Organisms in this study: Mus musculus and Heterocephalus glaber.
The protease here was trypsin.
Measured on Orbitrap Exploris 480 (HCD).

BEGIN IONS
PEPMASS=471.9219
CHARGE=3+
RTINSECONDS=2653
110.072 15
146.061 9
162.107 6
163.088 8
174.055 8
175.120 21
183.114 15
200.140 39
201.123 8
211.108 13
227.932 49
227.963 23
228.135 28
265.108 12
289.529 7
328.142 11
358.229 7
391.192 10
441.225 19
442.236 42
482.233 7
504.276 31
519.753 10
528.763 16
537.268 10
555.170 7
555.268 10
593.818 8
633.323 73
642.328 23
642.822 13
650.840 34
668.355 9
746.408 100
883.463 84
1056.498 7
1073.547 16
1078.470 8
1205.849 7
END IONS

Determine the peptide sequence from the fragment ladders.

The 3+ precursor ion, m/z 471.9219, has neutral mass 1412.744 Da.

y ions: C-terminus first, starting mass water plus a proton (19.018):
y1 175.120: +156.102 = R
y3 391.192: +216.072 = maybe D + T, or E + S; order not shown
y4 504.276: +113.084 = L/I
y5 633.323: +129.047 = E
y6 746.408: +113.085 = L/I
y7 883.463: +137.055 = H
y8 1073.547: +190.084 = W(+3.99)
Whole peptide (MH+) minus the last y ion: 340.20 = a stretch of undetermined residues

Starting from a proton (1.007), the b series reads from the N-terminus:
b2 228.135: +227.128 = maybe A + R, or L/I + N, or Q + V; order not shown
b 668.355: +440.220 = a stretch of undetermined residues

Across the two ladders, b 228.135 to the complement of y 1073.547: 113.08 = L/I

The steps fix (227.128 Da)LW(+3.99)HLEL(216.072 Da)R, where a mass stands for residues that they leave open. L stands for leucine or isoleucine, which have the same mass.

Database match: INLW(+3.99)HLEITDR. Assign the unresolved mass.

The gap of 227.128 is IN, calculated 227.127.
The gap of 216.072 is TD, calculated 216.075.
Calculated mass 1412.741 Da; observed 1412.744 Da.

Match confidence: 90%
Fragment annotation: {"y6": 746.408, "y7": 883.463, "y5": 633.323, "y7^2": 442.236, "a2": 200.140, "y10^2": 650.840, "y4": 504.276, "b2": 228.135, "y10-NH3^2": 642.328, "y1": 175.120, "LW(+3.99)H internal": 441.225, "y8-NH3^2": 528.763, "y8": 1073.547, "imm. H": 110.072, "b2-NH3": 211.108, "W(+3.99)H internal": 328.142, "y3": 391.192, "y8^2": 537.268, "NLW(+3.99)H internal": 555.268, "b5": 668.355, "y9^2": 593.818}